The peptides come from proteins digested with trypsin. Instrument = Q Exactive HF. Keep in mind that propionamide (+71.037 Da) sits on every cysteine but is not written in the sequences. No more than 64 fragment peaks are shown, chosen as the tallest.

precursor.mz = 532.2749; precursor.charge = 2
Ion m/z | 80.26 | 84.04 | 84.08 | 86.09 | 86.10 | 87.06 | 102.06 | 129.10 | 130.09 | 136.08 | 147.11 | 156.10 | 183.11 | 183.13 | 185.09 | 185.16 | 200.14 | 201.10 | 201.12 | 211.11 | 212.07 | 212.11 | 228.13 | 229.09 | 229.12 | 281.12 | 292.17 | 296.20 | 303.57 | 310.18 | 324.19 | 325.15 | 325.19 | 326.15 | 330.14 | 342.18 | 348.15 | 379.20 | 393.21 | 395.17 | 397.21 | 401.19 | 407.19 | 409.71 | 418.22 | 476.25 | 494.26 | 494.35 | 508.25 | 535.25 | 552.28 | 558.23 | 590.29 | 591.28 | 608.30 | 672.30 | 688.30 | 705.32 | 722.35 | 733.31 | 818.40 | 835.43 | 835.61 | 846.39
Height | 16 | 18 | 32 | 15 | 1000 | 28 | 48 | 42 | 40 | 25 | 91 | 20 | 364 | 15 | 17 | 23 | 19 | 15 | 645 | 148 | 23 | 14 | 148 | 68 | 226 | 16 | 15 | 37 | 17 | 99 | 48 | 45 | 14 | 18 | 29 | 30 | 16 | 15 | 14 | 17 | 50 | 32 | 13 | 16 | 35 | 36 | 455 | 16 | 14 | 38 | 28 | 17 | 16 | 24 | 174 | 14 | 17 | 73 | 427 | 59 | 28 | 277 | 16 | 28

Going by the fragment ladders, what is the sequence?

Precursor m/z 532.2749, charge 2+, neutral mass 1062.535 Da.

y series, read from the C-terminus, starting from water plus a proton (19.018):
y1 147.11: +128.09 = K
y2 310.18: +163.07 = Y
y3 397.21: +87.03 = S
y4 494.26: +97.05 = P
y5 608.30: +114.04 = N
y6 722.35: +114.05 = N
y7 835.43: +113.08 = L/I
The last y ion falls 228.11 short of MH+, which corresponds to possibly D + L/I, or E + V, or M + P

Result: <228.11>LNNPSYK, incomplete where a mass is shown. Each L may be isoleucine.

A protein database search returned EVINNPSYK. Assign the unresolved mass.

Gap 228.11 -> EV (228.111)
Whole peptide: calculated 1062.535 Da, measured 1062.535.

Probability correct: 0.99
What each peak is: y1+ (147.11), y2+ (310.18), y3+ (397.21), y4+ (494.26), y5+ (608.30), y6+ (722.35), y7+ (835.43), y7++ (418.22), b2+ (229.12), y1-H2O+ (129.10), y1-NH3+ (130.09), y2-H2O+ (292.17), y3-H2O+ (379.20), y4-H2O+ (476.25), y5-H2O+ (590.29), y5-NH3+ (591.28), y6-NH3+ (705.32), y7-NH3+ (818.40), y7-NH3++ (409.71), b2-H2O+ (211.11), b3-H2O+ (324.19), b5-H2O+ (552.28), a1+ (102.06), a2+ (201.12), int PS (185.09), int IN-CO (200.14), int IN (228.13), int NN (229.09), int NNP (326.15), int PSY-H2O (330.14), int INN (342.18), int PSY (348.15), E-H2O immonium (84.04), K-NH3 immonium (84.08), L/I immonium (86.10), N immonium (87.06), Y immonium (136.08)